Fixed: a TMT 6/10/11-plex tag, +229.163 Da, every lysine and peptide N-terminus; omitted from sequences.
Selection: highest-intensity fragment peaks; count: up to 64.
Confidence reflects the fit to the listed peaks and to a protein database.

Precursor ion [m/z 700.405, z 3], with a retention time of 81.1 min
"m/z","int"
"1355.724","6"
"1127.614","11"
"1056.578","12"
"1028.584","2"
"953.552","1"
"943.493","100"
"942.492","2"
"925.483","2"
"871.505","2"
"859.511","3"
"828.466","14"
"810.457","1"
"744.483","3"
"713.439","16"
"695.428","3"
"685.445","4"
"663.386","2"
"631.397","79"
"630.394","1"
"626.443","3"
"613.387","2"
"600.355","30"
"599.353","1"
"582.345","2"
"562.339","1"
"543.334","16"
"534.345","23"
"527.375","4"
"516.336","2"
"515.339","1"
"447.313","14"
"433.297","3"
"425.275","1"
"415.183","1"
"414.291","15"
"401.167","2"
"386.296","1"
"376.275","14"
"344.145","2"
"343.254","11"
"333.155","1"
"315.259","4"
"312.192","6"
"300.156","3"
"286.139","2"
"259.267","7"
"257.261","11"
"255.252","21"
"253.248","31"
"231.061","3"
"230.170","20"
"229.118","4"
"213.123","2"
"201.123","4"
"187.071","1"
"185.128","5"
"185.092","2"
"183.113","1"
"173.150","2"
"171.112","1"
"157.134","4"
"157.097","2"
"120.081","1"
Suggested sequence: LAEGLDDLALDIPSAK (prob. 0.99)
Mods: only the fixed ones; Monoisotopic mass: 2098.1927 Da; Matched intensity: 81%; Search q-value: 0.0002; From protein: Peptide chain release factor 1 (KIW84_041984, A0A9D5AQ11); Taxon: Pisum sativum; Measured neutral mass: 2098.193 Da; Stretches of unproven order: none
Fragment assignments: int. PS-28 = 157.097 | int. LA-28 = 157.134 | int. GL = 171.112 | int. PS = 185.092 | int. LA = 185.128 | int. EG = 187.071 | int. LD-28 = 201.123 | int. LD = 229.118 | cleaved tag = 230.170 | int. DD = 231.061 | int. GLD = 286.139 | int. EGL = 300.156 | a1 = 315.259 | b1 = 343.254 | int. LDD = 344.145 | y1 = 376.275 | a2 = 386.296 | int. GLDD = 401.167 | b2 = 414.291 | int. EGLD = 415.183 | y2 = 447.313 | a3 = 515.339 | y3-18 = 516.336 | y3 = 534.345 | b3 = 543.334 | b4-18 = 582.345 | b4 = 600.355 | y4-18 = 613.387 | y4 = 631.397 | a5 = 685.445 | b5-18 = 695.428 | b5 = 713.439 | y5 = 744.483 | b6-18 = 810.457 | b6 = 828.466 | y6 = 859.511 | b7-18 = 925.483 | b7 = 943.493 | a8 = 1028.584 | b8 = 1056.578 | b9 = 1127.614 | b11 = 1355.724

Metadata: The specimen is from Lathyrus oleraceus subsp. oleraceus. Conditions of this sample: material: seed protein isolate. The digesting enzyme was trypsin. Spectra from Q Exactive.